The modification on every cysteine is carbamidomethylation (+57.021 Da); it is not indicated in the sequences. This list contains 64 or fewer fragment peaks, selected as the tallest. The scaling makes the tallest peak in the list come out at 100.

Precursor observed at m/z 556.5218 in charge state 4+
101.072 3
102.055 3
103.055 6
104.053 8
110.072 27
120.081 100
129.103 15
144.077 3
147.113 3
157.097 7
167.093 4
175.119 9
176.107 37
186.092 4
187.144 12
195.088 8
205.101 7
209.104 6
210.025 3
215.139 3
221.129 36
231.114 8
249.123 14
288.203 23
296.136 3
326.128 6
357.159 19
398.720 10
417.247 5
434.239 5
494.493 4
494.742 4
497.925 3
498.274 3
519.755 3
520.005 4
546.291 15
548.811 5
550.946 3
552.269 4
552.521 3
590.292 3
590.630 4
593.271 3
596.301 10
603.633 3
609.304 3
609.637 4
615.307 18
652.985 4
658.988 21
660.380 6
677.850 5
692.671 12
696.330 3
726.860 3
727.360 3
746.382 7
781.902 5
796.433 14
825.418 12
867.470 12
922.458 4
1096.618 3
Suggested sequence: FTMGHSAHEETKAHIEELR 0.99
Modified residues: none; Formula: C95H147N29O31S; Precursor error: +1.9 ppm; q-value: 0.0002; Order taken from the database: T11-K12, H14-I15
Ions assigned:
* 175.12 = y1
* 288.20 = y2
* 417.25 = y3
* 546.29 = y4
* 796.43 = y6
* 398.72 = y6++
* 867.47 = y7
* 434.24 = y7++
* 1096.62 = y9
* 548.81 = y9++
* 677.85 = y11++
* 746.38 = y12++
* 497.93 = y12+++
* 781.90 = y13++
* 825.42 = y14++
* 596.30 = y15+++
* 922.46 = y16++
* 615.31 = y16+++
* 658.99 = y17+++
* 494.49 = y17++++
* 692.67 = y18+++
* 519.76 = y18++++
* 249.12 = b2
* 231.11 = b2-H2O
* 221.13 = a2
* 552.27 = precursor-NH3++++
* 167.09 = int(GH-CO)
* 195.09 = int(GH)
* 209.10 = int(AH)
* 296.14 = int(HSA)
* 326.13 = int(MGH)
* 102.06 = E immonium
* 104.05 = M immonium
* 110.07 = H immonium
* 120.08 = F immonium
* 494.74 = y17++++ 13C
* 520.01 = y18++++ 13C
* 552.52 = precursor-NH3++++ 13C

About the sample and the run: Digestion of the proteins employed trypsin. Acquisition was done on Q Exactive Plus.